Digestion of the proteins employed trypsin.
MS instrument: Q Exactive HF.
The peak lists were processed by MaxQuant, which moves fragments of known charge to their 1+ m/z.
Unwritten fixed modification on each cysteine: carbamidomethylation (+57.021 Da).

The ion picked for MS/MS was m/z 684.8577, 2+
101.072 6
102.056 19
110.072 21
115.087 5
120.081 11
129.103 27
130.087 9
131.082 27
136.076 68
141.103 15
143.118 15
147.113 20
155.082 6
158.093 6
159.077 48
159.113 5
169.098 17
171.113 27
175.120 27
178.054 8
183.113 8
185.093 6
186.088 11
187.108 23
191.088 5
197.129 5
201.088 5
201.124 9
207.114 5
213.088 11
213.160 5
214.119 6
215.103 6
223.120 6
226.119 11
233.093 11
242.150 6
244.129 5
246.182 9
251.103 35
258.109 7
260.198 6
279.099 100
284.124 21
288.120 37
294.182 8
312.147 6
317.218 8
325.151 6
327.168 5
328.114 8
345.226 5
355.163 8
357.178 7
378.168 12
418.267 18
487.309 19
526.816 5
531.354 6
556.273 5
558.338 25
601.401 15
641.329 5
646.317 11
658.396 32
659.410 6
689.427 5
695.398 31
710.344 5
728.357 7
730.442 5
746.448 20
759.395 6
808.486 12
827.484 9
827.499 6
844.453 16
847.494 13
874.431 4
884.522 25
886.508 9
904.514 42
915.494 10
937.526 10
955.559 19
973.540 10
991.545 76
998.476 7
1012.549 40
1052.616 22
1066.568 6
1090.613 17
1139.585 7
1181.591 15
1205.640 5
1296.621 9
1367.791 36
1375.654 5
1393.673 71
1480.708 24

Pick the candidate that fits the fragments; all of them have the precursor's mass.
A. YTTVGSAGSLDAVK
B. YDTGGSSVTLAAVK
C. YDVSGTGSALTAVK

The answer is C, YDVSGTGSALTAVK. b and y ions matched: 4 for A, 6 for B and 14 for C.

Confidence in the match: 0.90
Annotated peaks:
147.113,y1
246.182,y2
317.218,y3
418.267,y4
531.354,y5
689.427,y7
746.448,y8
847.494,y9
904.514,y10
991.545,y11
1090.613,y12
1205.640,y13
279.099,b2
378.168,b3
129.103,y1-H2O
130.087,y1-NH3
886.508,y10-H2O
973.540,y11-H2O
251.103,a2
226.119,internal VSG-H2O
244.129,internal VSG
136.076,Imm-Y